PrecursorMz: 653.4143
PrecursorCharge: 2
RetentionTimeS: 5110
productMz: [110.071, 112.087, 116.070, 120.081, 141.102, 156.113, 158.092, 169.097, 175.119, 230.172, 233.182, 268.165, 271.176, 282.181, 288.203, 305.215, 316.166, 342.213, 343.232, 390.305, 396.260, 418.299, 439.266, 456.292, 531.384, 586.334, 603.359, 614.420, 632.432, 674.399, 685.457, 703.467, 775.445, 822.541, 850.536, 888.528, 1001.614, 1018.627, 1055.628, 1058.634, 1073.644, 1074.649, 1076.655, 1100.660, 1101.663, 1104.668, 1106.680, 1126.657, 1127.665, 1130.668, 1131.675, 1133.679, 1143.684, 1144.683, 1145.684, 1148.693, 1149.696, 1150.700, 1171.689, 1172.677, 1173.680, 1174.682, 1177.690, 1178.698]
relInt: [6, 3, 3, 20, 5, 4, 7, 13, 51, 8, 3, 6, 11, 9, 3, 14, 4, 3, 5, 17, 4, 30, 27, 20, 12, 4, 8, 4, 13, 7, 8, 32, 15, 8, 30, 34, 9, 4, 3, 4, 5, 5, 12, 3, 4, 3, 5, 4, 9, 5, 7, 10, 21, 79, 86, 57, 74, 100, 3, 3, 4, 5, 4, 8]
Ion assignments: 175.12 (y1 +R), 288.20 (y2 +L), 456.29 (y4 +PA), 603.36 (y5 +F), 674.40 (y6 +A), 775.45 (y7 +T), 888.53 (y8 +L), 418.30 (b1 +(tmtpro)-I), 531.38 (b2 +L), 632.43 (b3 +T), 703.47 (b4 +A), 850.54 (b5 +F), 1018.63 (b7 +PA), 158.09 (y1-NH3), 271.18 (y2-NH3), 342.21 (y3-NH3), 439.27 (y4-NH3), 586.33 (y5-NH3), 614.42 (b3-H2O), 685.46 (b4-H2O), 390.31 (a1), 822.54 (a5), 282.18 (internal-PAL), 316.17 (internal-AFP), 112.09 (imm R-NH3), 120.08 (imm F), 305.22 (intact tag)
Candidate: (tmtpro)-ILTAFPALR
Confidence in the match: 0.99
Modified residues: a TMTpro tag on the N-terminus
Calculated monoisotopic mass: 1304.8141 Da
Precursor error: -0.0 ppm
Bonds covered: 7 of 8
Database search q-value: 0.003
Protein: Gem-associated protein 4 (GEMIN4, P57678)
Taxon: Homo sapiens

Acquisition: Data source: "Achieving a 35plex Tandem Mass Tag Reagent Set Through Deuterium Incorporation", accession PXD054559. Biological source: Homo sapiens. Experimental condition: material: cells. Protein cleavage by trypsin. Tandem mass spectra were obtained by HCD.